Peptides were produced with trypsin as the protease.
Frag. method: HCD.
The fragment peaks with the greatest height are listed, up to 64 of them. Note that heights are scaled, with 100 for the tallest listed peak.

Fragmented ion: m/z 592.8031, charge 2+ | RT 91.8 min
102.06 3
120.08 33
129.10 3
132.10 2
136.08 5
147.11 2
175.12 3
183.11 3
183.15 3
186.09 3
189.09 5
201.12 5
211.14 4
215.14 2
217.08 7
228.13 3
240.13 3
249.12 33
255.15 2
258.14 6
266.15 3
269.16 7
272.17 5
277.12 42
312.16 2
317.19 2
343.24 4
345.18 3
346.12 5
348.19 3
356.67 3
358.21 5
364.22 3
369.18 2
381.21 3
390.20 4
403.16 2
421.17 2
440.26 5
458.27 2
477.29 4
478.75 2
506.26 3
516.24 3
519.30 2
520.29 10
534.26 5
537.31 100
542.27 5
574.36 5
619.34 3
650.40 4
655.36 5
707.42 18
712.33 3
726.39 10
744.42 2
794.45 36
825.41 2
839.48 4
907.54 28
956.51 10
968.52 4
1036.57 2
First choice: SEEIALGYFR
Match probability: 0.99
Formula: C54H81N13O17
Monoisotopic mass: 1183.5873 Da
Precursor mass error: +3.6 ppm
Share of listed intensity explained: 17%
Bonds covered: 6 of 9
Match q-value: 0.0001
Precursor neutral mass: 1183.592 Da
Order taken from the database: S1-E2, G7-F9
Ions assigned: 120.08 [immonium F] | 726.39 [y6] | 217.08 [b2] | 346.12 [b3] | 136.08 [immonium Y] | 542.27 [y4] | 655.36 [y5] | 189.09 [a2] | 968.52 [y8] | 839.48 [y7] | 175.12 [y1] | 102.06 [immonium E]